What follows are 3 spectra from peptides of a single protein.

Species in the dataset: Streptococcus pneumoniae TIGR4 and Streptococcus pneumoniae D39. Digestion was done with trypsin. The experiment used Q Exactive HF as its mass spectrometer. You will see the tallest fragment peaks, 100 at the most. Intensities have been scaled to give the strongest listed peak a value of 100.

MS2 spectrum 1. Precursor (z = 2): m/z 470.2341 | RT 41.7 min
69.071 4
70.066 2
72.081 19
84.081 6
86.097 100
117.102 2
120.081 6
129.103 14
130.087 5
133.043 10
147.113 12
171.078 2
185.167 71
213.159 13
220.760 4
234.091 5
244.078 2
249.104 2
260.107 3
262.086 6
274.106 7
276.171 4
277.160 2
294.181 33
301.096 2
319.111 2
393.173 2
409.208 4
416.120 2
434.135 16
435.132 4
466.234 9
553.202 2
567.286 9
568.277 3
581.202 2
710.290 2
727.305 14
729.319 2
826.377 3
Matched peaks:
72.081	imm(V)
84.081	imm(K-NH3)
86.097	imm(L/I)
120.081	imm(F)
129.103	y1-H2O
130.087	y1-NH3
133.043	imm(C(cam))
147.113	y1
185.167	a2
213.159	b2
234.091	int C[+57.0215]T-CO
260.107	int VC[+57.0215]
262.086	int C[+57.0215]T
274.106	int TGD
276.171	y2-H2O
277.160	y2-NH3
294.181	y2
409.208	y3
434.135	int C[+57.0215]TGD
466.234	y4
567.286	y5
710.290	y6-NH3
727.305	y6
826.377	y7
Best candidate: IVC[+57.0215]TGDFK 99%

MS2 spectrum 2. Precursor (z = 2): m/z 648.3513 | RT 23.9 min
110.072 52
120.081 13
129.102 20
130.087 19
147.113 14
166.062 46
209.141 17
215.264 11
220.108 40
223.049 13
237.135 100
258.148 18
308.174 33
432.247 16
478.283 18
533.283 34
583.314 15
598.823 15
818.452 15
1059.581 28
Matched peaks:
110.072	imm(H)
129.102	y1-H2O
130.087	y1-NH3
147.113	y1
209.141	a2
237.135	b2
258.148	y2-H2O
308.174	b3
432.247	y4
478.283	b5
533.283	y5
598.823	y12²⁺
1059.581	y11
Best candidate: VHAGLAVDTGVEK 99%

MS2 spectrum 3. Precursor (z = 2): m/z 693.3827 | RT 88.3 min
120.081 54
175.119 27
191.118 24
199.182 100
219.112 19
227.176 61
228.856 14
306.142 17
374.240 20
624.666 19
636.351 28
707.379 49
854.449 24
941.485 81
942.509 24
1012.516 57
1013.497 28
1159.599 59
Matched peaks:
120.081	imm(F)
175.119	y1
191.118	int FA-CO
199.182	a2
219.112	int FA
227.176	b2
374.240	b3
636.351	y5
707.379	y6
854.449	y7
941.485	y8
1012.516	y9
1159.599	y10
Best candidate: IIFASFASNIFR 99%

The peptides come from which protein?
Ribonuclease J (rnj, A0A0H2ZMS9, Streptococcus pneumoniae).

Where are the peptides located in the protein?
IVCTGDFK (160-167), IIFASFASNIFR (227-238), VHAGLAVDTGVEK (399-411).

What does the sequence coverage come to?
6% (33 of 559 residues).